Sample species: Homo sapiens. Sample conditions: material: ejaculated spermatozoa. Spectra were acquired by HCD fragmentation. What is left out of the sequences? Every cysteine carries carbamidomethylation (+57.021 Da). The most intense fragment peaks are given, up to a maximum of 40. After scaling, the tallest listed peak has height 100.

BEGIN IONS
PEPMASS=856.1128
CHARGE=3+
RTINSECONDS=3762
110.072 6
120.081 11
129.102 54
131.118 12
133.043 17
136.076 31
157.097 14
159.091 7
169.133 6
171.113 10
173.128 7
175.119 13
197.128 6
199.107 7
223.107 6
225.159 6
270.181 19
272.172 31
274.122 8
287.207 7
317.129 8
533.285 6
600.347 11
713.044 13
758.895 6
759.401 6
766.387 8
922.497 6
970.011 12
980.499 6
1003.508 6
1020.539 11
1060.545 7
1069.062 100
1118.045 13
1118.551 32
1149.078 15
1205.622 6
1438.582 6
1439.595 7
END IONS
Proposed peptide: GVLCPTGCQLQEALLQQERPIR
P(correct): 0.90
Molecular formula: C108H184N34O34S2
Calculated monoisotopic mass: 2565.3156 Da
Error: +0.4 ppm
Bond coverage: 6 of 21
Source protein: Fibrinogen beta chain (FGB, P02675)
Position in protein: 103-124
Species: Homo sapiens
Precursor neutral mass: 2565.317 Da
Interpreted peaks:
* 175.119 = y1
* 970.011 = y16²⁺
* 1020.539 = y17²⁺
* 1069.062 = y18²⁺
* 1149.078 = y19²⁺
* 766.387 = y19³⁺
* 1205.622 = y20²⁺
* 157.097 = b2
* 270.181 = b3
* 1060.545 = y18-NH3²⁺
* 129.102 = a2
* 171.113 = int. PT-CO
* 199.107 = int. PT
* 274.122 = int. LC
* 133.043 = imm(C(cam))